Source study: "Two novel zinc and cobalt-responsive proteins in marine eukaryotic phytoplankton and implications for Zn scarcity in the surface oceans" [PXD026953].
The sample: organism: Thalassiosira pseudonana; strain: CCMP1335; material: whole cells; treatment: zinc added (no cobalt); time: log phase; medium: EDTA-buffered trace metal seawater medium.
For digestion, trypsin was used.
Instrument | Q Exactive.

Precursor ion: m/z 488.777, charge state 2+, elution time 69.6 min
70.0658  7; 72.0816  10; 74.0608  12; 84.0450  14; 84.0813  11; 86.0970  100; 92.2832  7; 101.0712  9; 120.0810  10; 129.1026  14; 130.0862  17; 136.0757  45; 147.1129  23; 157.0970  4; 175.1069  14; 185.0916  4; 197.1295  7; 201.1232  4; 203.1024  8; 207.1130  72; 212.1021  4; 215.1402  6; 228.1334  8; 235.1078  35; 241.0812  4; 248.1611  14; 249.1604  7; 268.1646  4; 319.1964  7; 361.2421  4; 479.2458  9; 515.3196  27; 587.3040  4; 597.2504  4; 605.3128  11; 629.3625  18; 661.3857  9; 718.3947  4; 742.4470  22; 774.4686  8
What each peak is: immonium P (70.0658), immonium V (72.0816), immonium T (74.0608), immonium K-17 (84.0813), immonium L/I (86.0970), y1-18 (129.1026), y1-17 (130.0862), immonium Y (136.0757), y1 (147.1129), internal-PV (197.1295), y4-17^2+ (201.1232), a2 (207.1130), internal-NP (212.1021), internal-LN (228.1334), b2 (235.1078), y2 (248.1611), y5-18^2+ (249.1604), internal-PVA (268.1646), y3 (319.1964), y5 (515.3196), y6 (629.3625), y7 (742.4470)
Peptide: AYLNPVATK
Probability: 0.99
Matched intensity: 78%; Backbone bonds with an ion: 6 of 8; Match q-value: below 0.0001; Order not fixed by the main ion series: A1-Y2, P5-V6